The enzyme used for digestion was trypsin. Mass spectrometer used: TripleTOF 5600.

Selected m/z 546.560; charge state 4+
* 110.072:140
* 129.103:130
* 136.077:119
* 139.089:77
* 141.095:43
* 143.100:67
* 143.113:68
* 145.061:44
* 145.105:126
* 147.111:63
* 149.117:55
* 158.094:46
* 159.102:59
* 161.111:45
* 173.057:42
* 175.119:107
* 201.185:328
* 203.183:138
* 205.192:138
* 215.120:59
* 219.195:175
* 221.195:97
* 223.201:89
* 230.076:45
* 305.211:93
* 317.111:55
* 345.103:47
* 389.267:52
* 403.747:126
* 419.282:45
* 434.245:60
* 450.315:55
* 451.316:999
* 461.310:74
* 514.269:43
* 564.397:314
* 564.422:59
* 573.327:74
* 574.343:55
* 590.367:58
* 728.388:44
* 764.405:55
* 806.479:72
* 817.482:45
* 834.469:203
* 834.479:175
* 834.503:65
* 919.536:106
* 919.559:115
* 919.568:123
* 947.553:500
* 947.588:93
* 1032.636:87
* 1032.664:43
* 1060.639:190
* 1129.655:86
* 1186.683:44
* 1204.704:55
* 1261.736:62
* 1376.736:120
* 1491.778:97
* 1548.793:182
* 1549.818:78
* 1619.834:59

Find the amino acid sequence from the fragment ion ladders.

Neutral mass 2182.211 Da (precursor m/z 546.560, 4+).

b ions in order from the N-terminus, measured from a proton (1.007):
b1 461.310: +460.303 = R with the terminal +304.21
b2 590.367: +129.057 = E
b4 834.479: +244.112 = a gap that could be F + P, or L/I + M
b5 947.553: +113.074 = L/I
b6 1060.639: +113.086 = L/I
b8 1204.704: +144.065 = a gap that could be G + S
b9 1261.736: +57.032 = G
b11 1491.778: +230.042 = a gap consistent with D + D
b12 1548.793: +57.015 = G
b13 1619.834: +71.041 = A
Step from the final b ion to the whole peptide (MH+ - H2O): 545.37 = a gap that could be K(+304.21) + L/I

Together the steps give [iTRAQ8plex]-RE[244.112 Da]LL[144.065 Da]G[230.042 Da]GA[545.37 Da], with each open stretch written as its mass. Mass does not tell L from I, so L stands for either.

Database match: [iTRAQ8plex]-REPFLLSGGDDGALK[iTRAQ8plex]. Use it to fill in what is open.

PF accounts for the 244.112 gap (calc. 244.121).
SG accounts for the 144.065 gap (calc. 144.053).
DD accounts for the 230.042 gap (calc. 230.054).
LK[iTRAQ8plex] accounts for the 545.37 gap (calc. 545.384).
Calculated mass 2182.221 Da; observed 2182.211 Da.

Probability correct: 0.99
Annotated peaks: {"SG internal": 145.061, "GD internal": 173.057, "GGD internal": 230.076, "tag ion": 305.211, "SGGD internal": 317.111, "GGDD internal": 345.103, "y1": 451.316, "b1": 461.310, "y2": 564.397, "b2-NH3": 573.327, "b7++": 574.343, "b2": 590.367, "a4": 806.479, "b4": 834.479, "a5": 919.568, "b5": 947.553, "b6": 1060.639, "b7-H2O": 1129.655, "b8-H2O": 1186.683, "b8": 1204.704, "b9": 1261.736, "b10": 1376.736, "b11": 1491.778, "b12": 1548.793, "b13": 1619.834}